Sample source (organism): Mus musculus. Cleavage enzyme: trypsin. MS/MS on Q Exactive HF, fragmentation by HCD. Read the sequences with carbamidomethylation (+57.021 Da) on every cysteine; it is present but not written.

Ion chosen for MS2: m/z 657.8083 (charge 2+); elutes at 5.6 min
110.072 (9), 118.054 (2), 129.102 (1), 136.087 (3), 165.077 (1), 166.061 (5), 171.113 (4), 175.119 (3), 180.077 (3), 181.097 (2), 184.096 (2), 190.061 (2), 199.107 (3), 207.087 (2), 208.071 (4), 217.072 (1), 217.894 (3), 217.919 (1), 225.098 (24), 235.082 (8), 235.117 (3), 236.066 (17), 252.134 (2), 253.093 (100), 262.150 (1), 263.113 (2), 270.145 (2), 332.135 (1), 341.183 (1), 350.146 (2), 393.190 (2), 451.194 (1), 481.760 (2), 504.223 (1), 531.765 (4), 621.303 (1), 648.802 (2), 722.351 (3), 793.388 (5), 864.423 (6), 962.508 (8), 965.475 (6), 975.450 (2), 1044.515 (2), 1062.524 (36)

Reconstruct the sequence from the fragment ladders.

Charge 2+ and m/z 657.8083 put the neutral mass of the precursor at 1313.602 Da.

Reading the y ions from the C-terminus, with water plus a proton (19.018) as the start:
y1 175.119: +156.101 = R
y2 262.150: +87.031 = S
y3 393.190: +131.040 = M
y? 621.303: +228.113 = tentatively D + L/I, or E + V, or M + P, order unknown
y? 722.351: +101.048 = T
y? 793.388: +71.037 = A
y? 864.423: +71.035 = A
y? 965.475: +101.052 = T
y? 1062.524: +97.049 = P
From the final y ion to the whole peptide (MH+): 252.09 = tentatively D + H, order unknown

b series from the N-terminal end, starting value H+ (1.007):
b2 253.093: +252.086 = tentatively D + H, order unknown
b3 350.146: +97.053 = P
b4 451.194: +101.048 = T

What the steps support is [252.086 Da]PTAAT[228.113 Da]MSR; they leave the rest open.

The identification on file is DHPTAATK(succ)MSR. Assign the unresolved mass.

252.086 Da is DH, whose residues add up to 252.086.
228.113 Da is K(succ), whose residues add up to 228.111.
Whole peptide: calculated 1313.603 Da, measured 1313.602.

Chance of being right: 99%
Peak identities:
mz,ion
110.072,imm(H)
171.113,internal PT-CO
175.119,y1
181.097,internal PT-H2O
199.107,internal PT
225.098,a2
235.082,b2-H2O
235.117,internal HP
252.134,internal PTA-H2O
253.093,b2
262.150,y2
270.145,internal PTA
332.135,b3-H2O
341.183,internal PTAA
350.146,b3
393.190,y3
451.194,b4
504.223,b5-H2O
531.765,y9++
621.303,y4
648.802,precursor-H2O++
722.351,y5
793.388,y6
864.423,y7
965.475,y8
1044.515,y9-H2O
1062.524,y9